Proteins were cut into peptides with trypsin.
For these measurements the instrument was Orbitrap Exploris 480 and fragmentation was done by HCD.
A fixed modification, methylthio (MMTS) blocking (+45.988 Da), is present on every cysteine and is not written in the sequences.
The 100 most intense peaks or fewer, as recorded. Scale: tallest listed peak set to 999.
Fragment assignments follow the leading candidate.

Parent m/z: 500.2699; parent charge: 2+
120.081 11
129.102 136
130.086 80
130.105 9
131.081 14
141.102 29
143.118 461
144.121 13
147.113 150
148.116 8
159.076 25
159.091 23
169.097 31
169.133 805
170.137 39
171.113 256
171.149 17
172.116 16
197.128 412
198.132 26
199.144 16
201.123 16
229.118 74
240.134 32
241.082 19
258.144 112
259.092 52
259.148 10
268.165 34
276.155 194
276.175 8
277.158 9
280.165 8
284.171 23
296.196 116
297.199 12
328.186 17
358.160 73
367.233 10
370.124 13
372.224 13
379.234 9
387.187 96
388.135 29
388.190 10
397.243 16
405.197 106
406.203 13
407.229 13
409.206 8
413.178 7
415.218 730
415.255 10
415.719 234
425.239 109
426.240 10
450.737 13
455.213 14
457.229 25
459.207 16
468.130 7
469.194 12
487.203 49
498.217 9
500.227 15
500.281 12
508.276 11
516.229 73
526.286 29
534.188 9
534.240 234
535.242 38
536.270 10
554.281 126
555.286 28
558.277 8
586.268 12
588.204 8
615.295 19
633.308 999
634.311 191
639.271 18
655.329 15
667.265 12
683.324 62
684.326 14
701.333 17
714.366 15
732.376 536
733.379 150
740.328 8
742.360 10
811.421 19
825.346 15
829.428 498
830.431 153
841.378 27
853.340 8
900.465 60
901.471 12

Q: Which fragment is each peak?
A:
147.113 y1
276.155 y2
405.197 y3
534.240 y4
633.308 y5
732.376 y6
829.428 y7
415.218 y7^2+
900.465 y8
450.737 y8^2+
171.113 b2
268.165 b3
367.233 b4
129.102 y1-H2O
130.086 y1-NH3
258.144 y2-H2O
387.187 y3-H2O
516.229 y4-H2O
615.295 y5-H2O
714.366 y6-H2O
811.421 y7-H2O
143.118 a2
141.102 internal AP-CO
169.097 internal AP
169.133 internal PV-CO
171.149 internal VV-CO
197.128 internal PV
199.144 internal VV
201.123 internal VE-CO
229.118 internal VE
241.082 internal EE-H2O
259.092 internal EE
296.196 internal PVV
328.186 internal VVE
358.160 internal VEE
370.124 internal EEE-H2O
388.135 internal EEE
425.239 internal PVVE
457.229 internal VVEE
487.203 internal VEEE
554.281 internal PVVEE
683.324 internal PVVEEE
130.105 y1-H2O 13C
144.121 a2 13C
148.116 y1 13C
170.137 internal PV-CO 13C
172.116 b2 13C
198.132 internal PV 13C
259.148 y2-H2O 13C
277.158 y2 13C
297.199 internal PVV 13C
388.190 y3-H2O 13C
406.203 y3 13C
415.719 y7^2+ 13C
426.240 internal PVVE 13C
535.242 y4 13C
555.286 internal PVVEE 13C
634.311 y5 13C
684.326 internal PVVEEE 13C
733.379 y6 13C
830.431 y7 13C
901.471 y8 13C

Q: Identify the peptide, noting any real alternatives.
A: VAPVVEEEK (99%)

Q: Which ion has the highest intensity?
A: The signal at m/z 633.308 corresponds to y5, namely the last 5 residues (VEEEK), charge 1+.

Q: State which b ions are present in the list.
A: b2, b3 and b4.

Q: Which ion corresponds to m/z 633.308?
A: Assignment for m/z 633.308: y5, i.e. the last 5 residues (VEEEK), charge 1+.

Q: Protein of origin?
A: Biotin carboxyl carrier protein of acetyl-CoA carboxylase (AXG93_3932s1090, A0A176VKB0), residues 74 to 82.